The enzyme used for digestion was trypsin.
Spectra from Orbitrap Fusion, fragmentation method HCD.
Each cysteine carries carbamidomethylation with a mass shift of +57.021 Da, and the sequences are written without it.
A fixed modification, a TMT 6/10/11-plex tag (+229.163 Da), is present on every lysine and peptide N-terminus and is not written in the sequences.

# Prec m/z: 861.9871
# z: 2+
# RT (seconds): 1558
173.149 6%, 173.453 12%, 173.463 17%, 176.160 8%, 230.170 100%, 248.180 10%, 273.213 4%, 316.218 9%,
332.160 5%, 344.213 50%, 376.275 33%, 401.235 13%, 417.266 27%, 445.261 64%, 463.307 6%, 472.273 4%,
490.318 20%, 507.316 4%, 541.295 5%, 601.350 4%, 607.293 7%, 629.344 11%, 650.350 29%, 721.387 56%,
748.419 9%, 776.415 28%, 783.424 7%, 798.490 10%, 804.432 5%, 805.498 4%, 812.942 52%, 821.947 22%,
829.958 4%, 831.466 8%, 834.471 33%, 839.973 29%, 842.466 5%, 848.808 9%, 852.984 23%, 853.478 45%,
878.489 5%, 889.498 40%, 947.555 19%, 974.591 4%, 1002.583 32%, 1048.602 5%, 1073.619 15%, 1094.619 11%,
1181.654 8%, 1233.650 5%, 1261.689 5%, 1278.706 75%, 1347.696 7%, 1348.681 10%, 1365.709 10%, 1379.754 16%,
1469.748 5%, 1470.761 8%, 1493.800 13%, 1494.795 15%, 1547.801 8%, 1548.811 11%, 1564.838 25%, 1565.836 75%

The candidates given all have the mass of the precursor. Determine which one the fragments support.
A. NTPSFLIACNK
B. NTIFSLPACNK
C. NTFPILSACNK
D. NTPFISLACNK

NTPSFLIACNK, listed as A.

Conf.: 0.99
Annotation:
  376.28 y1
  490.32 y2
  650.35 y3
  721.39 y4
  834.47 y5
  947.56 y6
  1094.62 y7
  1181.65 y8
  1278.71 y9
  1379.75 y10
  344.21 b1
  445.26 b2
  629.34 b4
  776.42 b5
  889.50 b6
  1002.58 b7
  1073.62 b8
  1233.65 b9
  1347.70 b10
  1261.69 y9-17
  316.22 a1
  417.27 a2
  601.35 a4
  748.42 a5
  974.59 a7
  852.98 parent-18^2
  853.48 parent-17^2
  332.16 int PSF
  230.17 cleaved tag